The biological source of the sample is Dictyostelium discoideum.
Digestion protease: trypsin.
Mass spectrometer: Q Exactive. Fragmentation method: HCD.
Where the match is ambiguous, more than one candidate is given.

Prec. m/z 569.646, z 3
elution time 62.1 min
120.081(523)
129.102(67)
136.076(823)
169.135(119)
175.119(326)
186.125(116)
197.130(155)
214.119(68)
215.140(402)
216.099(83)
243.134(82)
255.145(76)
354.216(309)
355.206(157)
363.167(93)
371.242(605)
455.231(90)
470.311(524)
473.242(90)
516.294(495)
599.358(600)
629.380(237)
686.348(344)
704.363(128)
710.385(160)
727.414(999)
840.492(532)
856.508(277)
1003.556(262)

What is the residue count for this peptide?
14 residues long.

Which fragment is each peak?
| m/z | ion |
|---|---|
| 175.119 | y1+ |
| 371.242 | y3+ |
| 186.125 | y3++ |
| 470.311 | y4+ |
| 599.358 | y5+ |
| 727.414 | y6+ |
| 840.492 | y7+ |
| 1003.556 | y8+ |
| 243.134 | b2+ |
| 704.363 | b6+ |
| 354.216 | y3-NH3+ |
| 710.385 | y6-NH3+ |
| 355.206 | y6-H2O++ |
| 473.242 | b4-H2O+ |
| 686.348 | b6-H2O+ |
| 215.140 | a2+ |
| 169.135 | internal-VP-CO |
| 197.130 | internal-VP |
| 214.119 | internal-NV |
| 216.099 | internal-TN |
| 363.167 | internal-FTN |
| 120.081 | imm. F |
| 136.076 | imm. Y |

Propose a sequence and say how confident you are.
ELFTNVYLQEVPVR (high)

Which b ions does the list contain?
b2 and b6.